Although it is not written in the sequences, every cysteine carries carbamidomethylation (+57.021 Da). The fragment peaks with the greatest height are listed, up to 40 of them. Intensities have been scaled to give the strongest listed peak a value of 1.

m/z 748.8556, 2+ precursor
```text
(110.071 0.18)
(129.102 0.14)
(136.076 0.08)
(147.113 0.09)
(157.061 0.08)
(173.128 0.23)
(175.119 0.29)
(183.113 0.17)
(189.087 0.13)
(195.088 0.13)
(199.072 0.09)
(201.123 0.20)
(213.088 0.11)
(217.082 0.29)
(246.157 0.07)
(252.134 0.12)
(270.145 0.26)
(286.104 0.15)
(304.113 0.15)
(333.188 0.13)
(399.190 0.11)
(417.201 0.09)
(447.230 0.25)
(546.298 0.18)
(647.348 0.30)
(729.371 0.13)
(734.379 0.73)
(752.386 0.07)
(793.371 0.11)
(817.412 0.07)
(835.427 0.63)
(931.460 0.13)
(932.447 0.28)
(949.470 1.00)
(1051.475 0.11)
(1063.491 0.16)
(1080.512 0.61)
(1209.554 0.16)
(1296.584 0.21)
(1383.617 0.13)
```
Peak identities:
* 173.128 = a2
* 175.119 = y1
* 183.113 = b2-H2O
* 189.087 = internal TS
* 199.072 = internal SE-H2O
* 201.123 = b2
* 217.082 = internal SE
* 246.157 = y2
* 270.145 = b3-H2O
* 286.104 = internal SSE-H2O
* 304.113 = internal SSE
* 333.188 = y3
* 399.190 = b4-H2O
* 417.201 = b4
* 447.230 = y4
* 546.298 = y5
* 647.348 = y6
* 734.379 = y7
* 817.412 = y8-H2O
* 835.427 = y8
* 931.460 = y9-H2O
* 932.447 = y9-NH3
* 949.470 = y9
* 1063.491 = y10-NH3
* 1080.512 = y10
* 1209.554 = y11
* 1296.584 = y12
* 1383.617 = y13
Leading candidate: LSSEMNTSTVNSAR (confidence 0.99)
Modified residues: none
Formula: C58H101N19O25S
Calculated monoisotopic mass: 1495.6937 Da
Error: +2.0 ppm
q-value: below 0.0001
Organism: Homo sapiens
Precursor neutral mass: 1495.697 Da
Residues the ladder does not order: none

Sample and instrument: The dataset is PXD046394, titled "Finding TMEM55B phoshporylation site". Organism: Homo sapiens. Sample details: strain: U2OS; material: cells; genotype: TMEM55B wild type-GFP expression (adenovirus); treatment: sodium arsenite; dose: 300 µM; time: 2 h; extract: GFP pull-down, gel band, chymotrypsin digest. Mass spectrometer: Orbitrap Fusion Lumos. Fragmentation method: HCD.